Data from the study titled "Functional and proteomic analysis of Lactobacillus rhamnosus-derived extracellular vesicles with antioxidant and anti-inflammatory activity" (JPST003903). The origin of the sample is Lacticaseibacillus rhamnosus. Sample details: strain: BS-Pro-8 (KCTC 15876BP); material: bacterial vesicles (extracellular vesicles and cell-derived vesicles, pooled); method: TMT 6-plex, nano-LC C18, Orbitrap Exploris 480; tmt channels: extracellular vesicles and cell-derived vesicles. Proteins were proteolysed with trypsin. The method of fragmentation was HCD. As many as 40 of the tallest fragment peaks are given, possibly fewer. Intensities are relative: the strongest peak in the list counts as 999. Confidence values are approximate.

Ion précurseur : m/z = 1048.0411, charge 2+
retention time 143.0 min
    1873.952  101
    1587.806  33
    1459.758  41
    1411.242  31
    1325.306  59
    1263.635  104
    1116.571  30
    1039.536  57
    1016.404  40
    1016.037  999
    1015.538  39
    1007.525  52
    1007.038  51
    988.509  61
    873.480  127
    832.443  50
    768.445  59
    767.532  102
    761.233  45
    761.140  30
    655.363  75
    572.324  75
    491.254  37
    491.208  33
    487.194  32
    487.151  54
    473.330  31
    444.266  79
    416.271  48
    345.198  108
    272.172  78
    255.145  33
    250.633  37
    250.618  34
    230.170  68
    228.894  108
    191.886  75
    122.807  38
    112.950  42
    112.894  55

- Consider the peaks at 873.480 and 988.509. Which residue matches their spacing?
  Gap of 115.029 observed, consistent with residue mass 115.027 for aspartate (D).

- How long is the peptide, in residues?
  Length: 16 residues.

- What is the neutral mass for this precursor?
  2094.068 Da, i.e. (m/z − 1.00728) × 2.

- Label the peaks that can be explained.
  - whole tag, 230.170
- y2-NH3, 255.145
- y2, 272.172
- b1, 345.198
- a2, 416.271
- b2, 444.266
- b3, 572.324
- b4-CH4SO, 655.363
- b5-CH4SO, 768.445
- b5, 832.443
- y8, 873.480
- y9, 988.509
- parent-CH4SO++, 1016.037
- parent-NH3++, 1039.536
- y10, 1116.571
- y11, 1263.635
- y13-CH4SO, 1459.758
- y14-CH4SO, 1587.806

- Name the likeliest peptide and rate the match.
  1. [TMT6plex]-DVQM[Oxidation]IFQDSLSSLNPR | 99%

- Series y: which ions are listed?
  y2, y8, y9, y10 and y11.